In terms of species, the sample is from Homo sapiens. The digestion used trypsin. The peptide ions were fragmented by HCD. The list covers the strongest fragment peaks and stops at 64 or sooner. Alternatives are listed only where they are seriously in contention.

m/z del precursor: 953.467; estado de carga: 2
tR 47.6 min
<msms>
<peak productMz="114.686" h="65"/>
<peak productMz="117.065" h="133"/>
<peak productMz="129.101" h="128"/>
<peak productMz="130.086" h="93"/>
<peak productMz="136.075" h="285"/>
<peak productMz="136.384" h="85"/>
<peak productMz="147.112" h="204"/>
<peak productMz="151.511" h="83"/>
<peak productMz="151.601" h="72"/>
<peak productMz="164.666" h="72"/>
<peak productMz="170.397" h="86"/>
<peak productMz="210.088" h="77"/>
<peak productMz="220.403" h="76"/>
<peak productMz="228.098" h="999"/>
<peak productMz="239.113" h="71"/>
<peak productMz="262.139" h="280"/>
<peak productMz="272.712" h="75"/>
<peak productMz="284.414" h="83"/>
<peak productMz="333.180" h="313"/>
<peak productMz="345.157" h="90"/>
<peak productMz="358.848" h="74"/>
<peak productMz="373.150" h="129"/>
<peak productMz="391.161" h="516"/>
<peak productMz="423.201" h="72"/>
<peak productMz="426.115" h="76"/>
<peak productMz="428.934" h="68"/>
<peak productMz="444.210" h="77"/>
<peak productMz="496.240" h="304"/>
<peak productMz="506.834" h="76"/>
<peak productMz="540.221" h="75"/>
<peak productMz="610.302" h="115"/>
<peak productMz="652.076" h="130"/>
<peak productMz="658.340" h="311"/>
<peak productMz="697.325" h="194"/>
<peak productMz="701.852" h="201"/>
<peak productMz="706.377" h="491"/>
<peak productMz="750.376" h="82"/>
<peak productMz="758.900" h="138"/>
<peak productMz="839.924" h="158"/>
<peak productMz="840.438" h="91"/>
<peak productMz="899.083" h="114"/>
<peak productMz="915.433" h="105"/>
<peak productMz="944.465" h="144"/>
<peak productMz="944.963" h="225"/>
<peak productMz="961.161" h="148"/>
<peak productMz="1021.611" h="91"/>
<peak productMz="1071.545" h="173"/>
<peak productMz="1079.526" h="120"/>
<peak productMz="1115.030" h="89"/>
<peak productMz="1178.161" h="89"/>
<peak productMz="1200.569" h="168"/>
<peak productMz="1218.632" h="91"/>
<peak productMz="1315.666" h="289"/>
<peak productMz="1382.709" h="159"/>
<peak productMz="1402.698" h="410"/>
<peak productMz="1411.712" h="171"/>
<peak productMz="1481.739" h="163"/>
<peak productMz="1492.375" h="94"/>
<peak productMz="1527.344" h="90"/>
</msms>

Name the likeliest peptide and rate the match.
(ac)-GQYISPFHDIPIYADK (confidence 99%)

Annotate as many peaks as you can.
129.101 is y1-H2O, 130.086 is y1-NH3, 136.075 is imm. Y, 147.112 is y1, 210.088 is b2-H2O, 228.098 is b2, 262.139 is y2, 333.180 is y3, 373.150 is b3-H2O, 391.161 is b3, 496.240 is y4, 610.302 is internal PFHDI, 658.340 is y11++, 701.852 is y12++, 706.377 is y6, 839.924 is y14++, 944.465 is prec-H2O++, 944.963 is prec-NH3++, 1071.545 is y9, 1200.569 is b10, 1315.666 is y11, 1402.698 is y12

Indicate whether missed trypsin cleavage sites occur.
Zero.

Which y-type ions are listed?
y1, y2, y3, y4, y6, y9, y11, y12 and y14.

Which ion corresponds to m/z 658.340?
m/z 658.340 is assigned as y11++, that is, the last 11 residues (PFHDIPIYADK), charge 2+.

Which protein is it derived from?
Inorganic pyrophosphatase (PPA1, Q15181), residues 26 to 41.